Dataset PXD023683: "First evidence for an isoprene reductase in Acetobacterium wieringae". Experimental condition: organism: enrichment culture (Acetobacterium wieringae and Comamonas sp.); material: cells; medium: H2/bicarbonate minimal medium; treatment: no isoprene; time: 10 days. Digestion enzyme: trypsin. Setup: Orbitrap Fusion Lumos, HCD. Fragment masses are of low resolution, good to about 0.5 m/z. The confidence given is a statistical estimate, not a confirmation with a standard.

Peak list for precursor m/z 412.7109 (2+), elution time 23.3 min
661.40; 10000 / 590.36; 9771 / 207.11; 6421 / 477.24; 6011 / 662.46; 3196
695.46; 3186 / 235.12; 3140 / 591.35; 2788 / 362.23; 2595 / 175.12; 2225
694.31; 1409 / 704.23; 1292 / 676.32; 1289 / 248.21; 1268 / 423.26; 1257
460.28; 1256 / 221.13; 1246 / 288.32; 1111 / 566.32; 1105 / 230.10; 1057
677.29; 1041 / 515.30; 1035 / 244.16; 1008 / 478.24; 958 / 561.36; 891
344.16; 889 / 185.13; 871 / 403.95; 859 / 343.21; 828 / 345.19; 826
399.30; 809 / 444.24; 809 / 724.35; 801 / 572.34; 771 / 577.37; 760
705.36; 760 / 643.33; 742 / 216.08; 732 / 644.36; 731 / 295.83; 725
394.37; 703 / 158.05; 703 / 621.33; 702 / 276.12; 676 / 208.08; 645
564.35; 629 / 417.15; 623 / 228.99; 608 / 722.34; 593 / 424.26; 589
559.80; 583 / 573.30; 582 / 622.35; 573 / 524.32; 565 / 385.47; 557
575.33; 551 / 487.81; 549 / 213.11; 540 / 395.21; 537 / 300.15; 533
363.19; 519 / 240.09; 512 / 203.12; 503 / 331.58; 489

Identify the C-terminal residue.
Residue: lysine (K).

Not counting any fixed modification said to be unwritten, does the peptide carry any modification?
Modifications to report: none.

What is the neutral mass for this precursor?
Take the m/z, subtract 1.00728, multiply what remains by 2, and you get 823.407 Da.

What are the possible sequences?
1) YAIDNTK [very high]

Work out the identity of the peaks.
y6 661.40; y5 590.36; a2 207.11; y4 477.24; y6 iso1 662.46; b2 235.12; y5 iso1 591.35; y3 362.23; y2 248.21; y4-NH3 460.28; y2-H2O or y4-H2O 2+ 230.10; y4 iso1 478.24; precursor-H2O 2+ 403.95; y5-H2O 572.34; b5 577.37; y6-H2O 643.33; y3 iso1 363.19

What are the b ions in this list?
b2 and b5.

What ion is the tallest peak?
The peak at m/z 661.40 is assigned to y6, which represents the last 6 residues (AIDNTK), charge 1+.

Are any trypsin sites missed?
None.

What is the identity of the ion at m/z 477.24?
m/z 477.24 is due to y4, that is, the last 4 residues (DNTK), charge 1+.